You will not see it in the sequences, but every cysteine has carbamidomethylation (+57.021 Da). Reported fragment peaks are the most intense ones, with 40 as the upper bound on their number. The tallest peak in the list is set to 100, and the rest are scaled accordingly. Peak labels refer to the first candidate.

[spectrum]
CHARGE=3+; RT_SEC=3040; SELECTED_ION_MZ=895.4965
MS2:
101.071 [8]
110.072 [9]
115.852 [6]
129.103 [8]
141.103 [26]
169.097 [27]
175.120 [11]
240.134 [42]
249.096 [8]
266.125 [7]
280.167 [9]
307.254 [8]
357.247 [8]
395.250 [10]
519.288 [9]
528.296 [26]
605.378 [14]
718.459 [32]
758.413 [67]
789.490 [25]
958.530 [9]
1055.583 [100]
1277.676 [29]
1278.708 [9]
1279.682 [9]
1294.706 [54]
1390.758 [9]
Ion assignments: y1 +R at 175.120, y7 at 758.413, y9 +SI at 958.530, y10 +P at 1055.583, y10 2+ at 528.296, y13 +PAA at 1294.706, b2 +HQ at 266.125, b5 +ILL at 605.378, b6 +L at 718.459, b7 +A at 789.490, b7 2+ at 395.250, b12 at 1277.676, b13 +L at 1390.758, y10-H2O 2+ at 519.288, b2-NH3 at 249.096, internal PA-CO at 141.103, internal PA at 169.097, internal PAA at 240.134, imm. Q at 101.071, imm. H at 110.072
Sequence: HQILLLASQSADLPAAPSIPSQGTLR
Posterior probability: 90%
Formula: C118H198N34O37 | Monoisotopic mass: 2683.4657 Da | Share of listed intensity explained: 90% | Cleavages seen: 10 of 25 | Taxon: Mus musculus | Measured neutral mass: 2683.468 Da

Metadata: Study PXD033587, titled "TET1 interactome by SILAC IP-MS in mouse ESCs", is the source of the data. The sample comes from Mus musculus. Sample conditions: material: embryonic stem cells; silac mix: Tet1 FLAG IP (light) vs empty vector IP (heavy). Protease: trypsin. Which instrument and fragmentation? LTQ Orbitrap Velos and HCD.